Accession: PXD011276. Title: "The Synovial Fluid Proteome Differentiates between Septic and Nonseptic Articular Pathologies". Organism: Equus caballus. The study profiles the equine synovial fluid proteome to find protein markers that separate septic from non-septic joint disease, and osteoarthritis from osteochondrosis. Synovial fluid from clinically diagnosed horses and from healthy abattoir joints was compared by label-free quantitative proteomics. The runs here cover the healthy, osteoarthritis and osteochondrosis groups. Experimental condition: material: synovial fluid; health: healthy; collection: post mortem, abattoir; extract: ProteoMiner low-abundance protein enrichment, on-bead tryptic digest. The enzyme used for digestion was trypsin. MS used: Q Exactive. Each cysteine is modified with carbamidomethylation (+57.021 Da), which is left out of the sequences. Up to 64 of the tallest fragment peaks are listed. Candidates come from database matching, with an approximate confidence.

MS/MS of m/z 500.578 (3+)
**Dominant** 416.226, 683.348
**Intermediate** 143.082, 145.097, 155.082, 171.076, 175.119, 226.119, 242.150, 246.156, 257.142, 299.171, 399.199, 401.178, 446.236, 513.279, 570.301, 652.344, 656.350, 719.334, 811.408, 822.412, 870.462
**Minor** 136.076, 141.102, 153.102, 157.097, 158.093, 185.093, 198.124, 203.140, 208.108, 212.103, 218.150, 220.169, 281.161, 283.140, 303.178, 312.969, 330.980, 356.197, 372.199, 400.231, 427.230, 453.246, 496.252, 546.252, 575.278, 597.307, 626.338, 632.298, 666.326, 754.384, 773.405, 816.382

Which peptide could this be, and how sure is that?
AGSRPQSPSGEAEAR
Conf.: almost certain, 99%
Other possibilities: none

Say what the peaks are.
ion	m/z
y1-NH3+	158.093
y1+	175.119
y2+	246.156
b4+	372.199
y4+	446.236
y5+	575.278
b6+	597.307
y6+	632.298
b7-H2O+	666.326
y7+	719.334
y8+	816.382